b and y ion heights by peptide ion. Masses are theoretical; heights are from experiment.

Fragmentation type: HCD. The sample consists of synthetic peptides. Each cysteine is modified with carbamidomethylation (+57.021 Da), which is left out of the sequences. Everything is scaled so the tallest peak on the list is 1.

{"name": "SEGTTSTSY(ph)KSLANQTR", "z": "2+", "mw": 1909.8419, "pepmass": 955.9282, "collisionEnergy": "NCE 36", "mass_to_charge": [175.119, 217.082, 274.103, 276.167, 375.151, 404.225, 518.268, 580.777, 589.305, 624.293, 674.816, 702.389, 718.332, 768.856, 789.421, 819.380, 847.891, 917.516, 1160.546, 1247.578, 1348.626, 1435.658, 1536.705], "y": [0.13, 0.31, 0.19, 0.10, 0.05, 0.15, 0.30, 0.05, 0.49, 0.12, 0.13, 0.32, 0.21, 0.33, 1.00, 0.10, 0.26, 0.51, 0.27, 0.61, 0.28, 0.34, 0.10], "label": ["y1", "b2", "b3", "y2", "b4", "y3", "y4", "y9++", "y5", "y10++", "y11++", "y6", "y12++", "y13++", "y7", "y14++", "y15++", "y8", "y9", "y10", "y11", "y12", "y13"]}

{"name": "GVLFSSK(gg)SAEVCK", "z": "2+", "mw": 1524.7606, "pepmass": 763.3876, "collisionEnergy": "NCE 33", "mass_to_charge": [147.113, 157.097, 270.181, 307.143, 406.212, 468.234, 511.750, 535.254, 555.266, 606.292, 628.801, 685.343, 693.324, 734.877, 935.461, 1022.494, 1109.526, 1256.594, 1369.678], "y": [0.16, 0.25, 0.66, 0.52, 0.24, 0.05, 0.10, 0.18, 0.16, 0.20, 0.21, 0.06, 0.53, 0.04, 0.34, 0.47, 1.00, 0.56, 0.11], "label": ["y1", "b2", "b3", "y2", "y3", "y7++", "y8++", "y4", "y9++", "y5", "y10++", "y11++", "y6", "y12++", "y7", "y8", "y9", "y10", "y11"]}

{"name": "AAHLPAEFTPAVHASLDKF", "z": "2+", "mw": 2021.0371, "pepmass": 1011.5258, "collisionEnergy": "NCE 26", "mass_to_charge": [280.140, 294.181, 393.224, 409.208, 490.277, 518.267, 561.314, 609.324, 680.361, 690.357, 707.367, 815.417, 817.420, 837.425, 864.939, 871.959, 916.489, 928.986, 938.473, 940.489, 976.007, 1084.579, 1185.626, 1205.631, 1332.695, 1342.690, 1413.727, 1461.737, 1532.774, 1629.827, 1728.870, 1742.911], "y": [0.82, 0.04, 1.00, 0.02, 0.03, 0.07, 0.03, 0.04, 0.04, 0.06, 0.01, 0.06, 0.09, 0.05, 0.07, 0.09, 0.02, 0.16, 0.07, 0.16, 0.01, 0.11, 0.06, 0.05, 0.07, 0.03, 0.02, 0.02, 0.02, 0.65, 0.01, 0.04], "label": ["b3", "y2", "b4", "y3", "b5", "b10++", "b6", "y5", "y6", "b7", "b14++", "y15++", "y7", "b8", "b17++", "y16++", "y8", "b18++", "b9", "y17++", "y18++", "y10", "y11", "b12", "y12", "b13", "b14", "y13", "y14", "y15", "b17", "y16"]}

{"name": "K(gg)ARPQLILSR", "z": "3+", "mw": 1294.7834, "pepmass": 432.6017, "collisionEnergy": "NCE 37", "mass_to_charge": [175.119, 244.663, 262.151, 348.201, 375.235, 413.761, 488.319, 491.811, 527.330, 601.403, 695.395, 729.462, 826.515], "y": [0.45, 0.01, 0.23, 0.02, 0.88, 0.06, 0.66, 0.22, 1.00, 0.27, 0.07, 0.06, 0.34], "label": ["y1", "y4++", "y2", "b5++", "y3", "y7++", "y4", "y8++", "y9++", "y5", "b5", "y6", "y7"]}

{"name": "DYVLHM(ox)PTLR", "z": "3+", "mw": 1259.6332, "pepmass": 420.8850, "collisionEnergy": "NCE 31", "mass_to_charge": [175.119, 279.098, 288.203, 385.703, 389.251, 442.245, 486.303, 491.779, 633.339, 770.398], "y": [0.32, 0.22, 0.04, 0.78, 0.05, 0.34, 1.00, 0.19, 0.46, 0.17], "label": ["y1", "b2", "y2", "y6++", "y3", "y7++", "y4", "y8++", "y5", "y6"]}

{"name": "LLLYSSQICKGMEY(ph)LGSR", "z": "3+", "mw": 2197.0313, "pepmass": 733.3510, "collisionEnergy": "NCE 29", "mass_to_charge": [175.119, 227.175, 262.151, 319.172, 340.259, 432.257, 503.323, 560.746, 640.762, 675.286, 697.304, 804.329, 804.849, 848.365, 929.897, 935.369, 986.439, 992.391, 1042.981, 1280.516, 1393.600], "y": [0.02, 0.60, 0.02, 0.04, 0.12, 0.03, 0.02, 0.03, 0.05, 0.05, 0.08, 0.05, 0.18, 0.61, 0.84, 0.03, 1.00, 0.14, 0.13, 0.04, 0.03], "label": ["y1", "b2", "y2", "y3", "b3", "y4", "b4", "y9++", "y10++", "y5", "y11++", "y6", "y13++", "y14++", "y15++", "y7", "y16++", "y8", "y17++", "y10", "y11"]}

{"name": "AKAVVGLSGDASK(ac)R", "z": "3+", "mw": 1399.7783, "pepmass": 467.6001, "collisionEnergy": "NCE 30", "mass_to_charge": [175.119, 200.139, 216.632, 252.150, 271.176, 309.664, 338.175, 345.224, 363.729, 370.245, 381.691, 432.257, 469.313, 503.294, 526.335, 618.321, 639.419, 675.342, 726.451, 762.374, 898.499, 932.480], "y": [0.14, 0.11, 0.05, 0.16, 0.02, 0.05, 0.04, 0.22, 0.06, 0.15, 0.09, 0.86, 0.20, 1.00, 0.43, 0.59, 0.30, 0.73, 0.02, 0.70, 0.09, 0.04], "label": ["y1", "b2", "y3++", "y4++", "b3", "y5++", "y6++", "y2", "b8++", "b4", "y7++", "y3", "b5", "y4", "b6", "y5", "b7", "y6", "b8", "y7", "b10", "y9"]}

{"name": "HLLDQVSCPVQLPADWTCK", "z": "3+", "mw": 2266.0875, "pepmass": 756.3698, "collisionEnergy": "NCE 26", "mass_to_charge": [251.150, 307.143, 353.698, 397.214, 408.191, 439.197, 495.739, 525.755, 575.290, 594.270, 607.320, 639.319, 657.829, 695.861, 706.388, 709.297, 737.844, 780.334, 793.420, 877.387, 953.451, 990.471, 1118.530, 1149.572, 1217.598, 1277.631, 1314.651, 1390.715], "y": [0.03, 0.03, 0.09, 0.03, 0.04, 0.28, 0.06, 0.06, 0.10, 0.05, 0.10, 0.09, 0.15, 0.20, 0.20, 0.04, 0.04, 0.04, 0.11, 1.00, 0.50, 0.22, 0.19, 0.11, 0.01, 0.09, 0.09, 0.07], "label": ["b2", "y2", "b6++", "b7++", "y3", "y7++", "y8++", "b9++", "b10++", "y4", "b5", "b11++", "y11++", "b12++", "b6", "y5", "y12++", "y6", "b7", "y7", "b8", "y8", "y9", "b10", "y10", "b11", "y11", "b12"]}

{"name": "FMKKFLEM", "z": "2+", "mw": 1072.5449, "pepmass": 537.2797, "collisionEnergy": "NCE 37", "mass_to_charge": [150.058, 279.101, 279.116, 341.691, 392.185, 398.233, 407.211, 462.754, 463.746, 535.306, 539.253, 667.348, 682.375, 795.459, 924.501, 926.484], "y": [1.00, 0.11, 0.11, 0.02, 0.03, 0.14, 0.08, 0.07, 0.15, 0.31, 0.06, 0.47, 0.28, 1.00, 0.07, 0.21], "label": ["y1", "y2", "b2", "b5++", "y3", "b6++", "b3", "b7++", "y7++", "b4", "y4", "y5", "b5", "b6", "b7", "y7"]}

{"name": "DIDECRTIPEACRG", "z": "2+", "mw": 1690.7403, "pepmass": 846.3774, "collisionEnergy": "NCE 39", "mass_to_charge": [229.118, 232.140, 344.145, 463.208, 473.188, 530.272, 610.287, 674.808, 689.304, 732.322, 788.864, 802.388, 890.367, 903.435, 1003.451, 1229.547, 1300.584], "y": [0.21, 0.10, 0.18, 0.47, 0.05, 0.06, 0.37, 0.56, 1.00, 0.08, 0.35, 0.29, 0.11, 0.31, 0.18, 0.13, 0.06], "label": ["b2", "y2", "b3", "y4", "b4", "y9++", "y10++", "y11++", "y6", "y12++", "y13++", "y7", "b7", "y8", "b8", "b10", "b11"]}

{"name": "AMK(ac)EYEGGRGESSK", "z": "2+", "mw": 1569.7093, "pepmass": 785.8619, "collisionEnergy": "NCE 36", "mass_to_charge": [147.113, 203.085, 234.145, 321.177, 373.190, 502.233, 507.241, 535.249, 684.823, 720.363, 750.343, 777.385, 906.428, 1064.483, 1069.491, 1198.533, 1250.547, 1337.579, 1368.639], "y": [0.14, 0.14, 0.12, 0.18, 0.56, 0.13, 0.10, 0.03, 0.28, 0.04, 0.14, 0.69, 0.50, 0.03, 1.00, 0.87, 0.08, 0.04, 0.36], "label": ["y1", "b2", "y2", "y3", "b3", "b4", "y5", "y10++", "y12++", "y7", "y13++", "y8", "y9", "b9", "y10", "y11", "b11", "b12", "y12"]}

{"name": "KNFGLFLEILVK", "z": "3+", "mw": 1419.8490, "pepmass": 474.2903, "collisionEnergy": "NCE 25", "mass_to_charge": [147.113, 243.145, 246.181, 354.197, 357.742, 359.265, 390.214, 431.276, 447.235, 472.349, 475.261, 560.319, 601.392, 707.388, 714.476, 820.472, 861.544, 949.514, 1062.598], "y": [0.14, 0.03, 0.15, 0.03, 0.20, 0.15, 0.02, 0.15, 0.20, 0.36, 0.03, 1.00, 0.96, 0.80, 0.79, 0.09, 0.15, 0.12, 0.03], "label": ["y1", "b2", "y2", "b6++", "y6++", "y3", "b3", "y7++", "b4", "y4", "b8++", "b5", "y5", "b6", "y6", "b7", "y7", "b8", "b9"]}

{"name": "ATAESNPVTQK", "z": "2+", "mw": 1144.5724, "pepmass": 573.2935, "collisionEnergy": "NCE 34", "mass_to_charge": [147.113, 173.092, 244.129, 275.171, 286.674, 373.172, 376.219, 460.204, 475.287, 487.251, 537.775, 572.340, 574.247, 686.383, 773.415, 902.458, 973.495, 1074.543], "y": [0.10, 0.60, 0.04, 0.10, 0.03, 0.07, 0.51, 0.02, 0.05, 0.02, 0.02, 1.00, 0.02, 0.28, 0.92, 0.61, 0.82, 0.03], "label": ["y1", "b2", "b3", "y2", "y5++", "b4", "y3", "b5", "y4", "y9++", "y10++", "y5", "b6", "y6", "y7", "y8", "y9", "y10"]}